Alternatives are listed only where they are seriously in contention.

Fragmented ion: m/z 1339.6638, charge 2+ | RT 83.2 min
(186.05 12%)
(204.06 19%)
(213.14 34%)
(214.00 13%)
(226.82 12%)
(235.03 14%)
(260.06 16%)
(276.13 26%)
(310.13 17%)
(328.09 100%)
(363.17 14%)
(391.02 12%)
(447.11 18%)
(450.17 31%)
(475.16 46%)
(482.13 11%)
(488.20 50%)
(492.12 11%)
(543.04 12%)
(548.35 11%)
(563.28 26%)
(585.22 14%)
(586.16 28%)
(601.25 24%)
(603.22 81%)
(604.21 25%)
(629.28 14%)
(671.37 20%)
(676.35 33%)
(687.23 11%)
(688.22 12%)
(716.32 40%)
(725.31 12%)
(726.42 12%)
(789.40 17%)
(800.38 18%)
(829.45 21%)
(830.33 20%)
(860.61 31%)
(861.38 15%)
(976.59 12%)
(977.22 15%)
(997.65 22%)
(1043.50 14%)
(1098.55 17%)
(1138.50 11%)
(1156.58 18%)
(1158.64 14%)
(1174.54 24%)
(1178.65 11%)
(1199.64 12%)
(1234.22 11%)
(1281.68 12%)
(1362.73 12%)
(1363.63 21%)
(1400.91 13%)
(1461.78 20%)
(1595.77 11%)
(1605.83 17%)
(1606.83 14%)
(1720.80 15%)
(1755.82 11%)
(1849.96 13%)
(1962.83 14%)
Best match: DPDFQILEDGSVYTTHAILLSSEK (99%)
Modifications: none; Monoisotopic mass: 2677.3123 Da; Precursor error: +0.3 ppm; Share of listed intensity explained: 59%; Backbone bonds with an ion: 20 of 23; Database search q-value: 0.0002; Precursor neutral mass: 2677.313 Da; Stretches of unproven order: D1-P2, G10-S11, E23-K24
Peak identities: 213.14 -> b2, 276.13 -> y2, 310.13 -> b3-H2O, 328.09 -> b3, 363.17 -> y3, 447.11 -> a4, 450.17 -> y4, 475.16 -> b4, 563.28 -> y5, 585.22 -> b5-H2O, 586.16 -> b5-NH3, 603.22 -> b5, 604.21 -> b5 iso1, 676.35 -> y6, 688.22 -> a6, 716.32 -> b6, 789.40 -> y7, 829.45 -> b7, 860.61 -> y8, 997.65 -> y9, 1098.55 -> y10, 1158.64 -> b21²⁺, 1199.64 -> y11, 1362.73 -> y12, 1461.78 -> y13, 1605.83 -> y15, 1606.83 -> y15 iso1, 1720.80 -> y16, 1849.96 -> y17

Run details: Proteins were subjected to digestion with trypsin. For these spectra the fragmentation method was HCD. Fragment m/z values are accurate only to about 0.5.